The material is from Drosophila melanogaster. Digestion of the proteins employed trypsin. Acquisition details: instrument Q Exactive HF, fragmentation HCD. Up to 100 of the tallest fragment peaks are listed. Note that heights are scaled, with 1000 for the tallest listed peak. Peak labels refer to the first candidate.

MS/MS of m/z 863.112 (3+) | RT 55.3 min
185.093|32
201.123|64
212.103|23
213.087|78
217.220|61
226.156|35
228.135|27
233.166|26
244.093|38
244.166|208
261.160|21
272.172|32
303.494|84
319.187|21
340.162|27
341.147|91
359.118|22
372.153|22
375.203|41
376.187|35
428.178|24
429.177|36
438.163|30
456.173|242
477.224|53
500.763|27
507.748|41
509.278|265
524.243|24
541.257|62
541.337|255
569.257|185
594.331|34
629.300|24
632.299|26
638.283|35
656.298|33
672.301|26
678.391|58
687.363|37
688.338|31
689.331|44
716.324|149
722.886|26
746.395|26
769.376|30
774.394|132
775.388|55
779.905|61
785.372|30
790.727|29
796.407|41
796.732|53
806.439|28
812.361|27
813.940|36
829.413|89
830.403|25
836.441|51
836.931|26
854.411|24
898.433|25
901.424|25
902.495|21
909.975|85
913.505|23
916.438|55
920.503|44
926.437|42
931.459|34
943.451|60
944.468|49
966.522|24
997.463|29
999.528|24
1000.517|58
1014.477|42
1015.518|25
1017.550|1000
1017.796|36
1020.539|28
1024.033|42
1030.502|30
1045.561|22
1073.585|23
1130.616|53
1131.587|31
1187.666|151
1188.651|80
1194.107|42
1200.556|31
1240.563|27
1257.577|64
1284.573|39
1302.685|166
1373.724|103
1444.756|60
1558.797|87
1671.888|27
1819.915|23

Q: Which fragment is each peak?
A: y2 at 244.17; y5 at 541.34; y6 at 678.39; y7 at 806.44; y8 at 920.50; y9 at 1017.55; y9++ at 509.28; y10 at 1130.62; y11 at 1187.67; y11++ at 594.33; y12 at 1302.69; y13 at 1373.72; y13++ at 687.36; y14 at 1444.76; y14++ at 722.89; y15 at 1558.80; y15++ at 779.91; y16 at 1671.89; y16++ at 836.44; y17++ at 909.98; y18++ at 966.52; y19++ at 1024.03; y22++ at 1194.11; y22+++ at 796.41; b2 at 201.12; b5 at 541.26; b6 at 656.30; b7 at 769.38; b8 at 916.44; y2-H2O at 226.16; y8-H2O at 902.50; y9-H2O at 999.53; y9-NH3 at 1000.52; y9-NH3++ at 500.76; y19-NH3++ at 1015.52; b5-NH3 at 524.24; b6-H2O at 638.28; b8-H2O at 898.43; int SP at 185.09; int PN at 212.10; int PD at 213.09; int IN at 228.14; int IF-CO at 233.17; int DQ at 244.09; int IF at 261.16; int PNQ at 340.16; int PDQ at 341.15; int DQD at 359.12; int NAAD at 372.15; int FIN at 375.20; int DIF at 376.19; int SPDQ at 428.18; int PDQD at 456.17; int PNQH at 477.22; int PDQDI at 569.26; int PDQDIF at 716.32

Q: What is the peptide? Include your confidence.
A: LSPDQDIFINAADGLPNQHPSLPK (99%)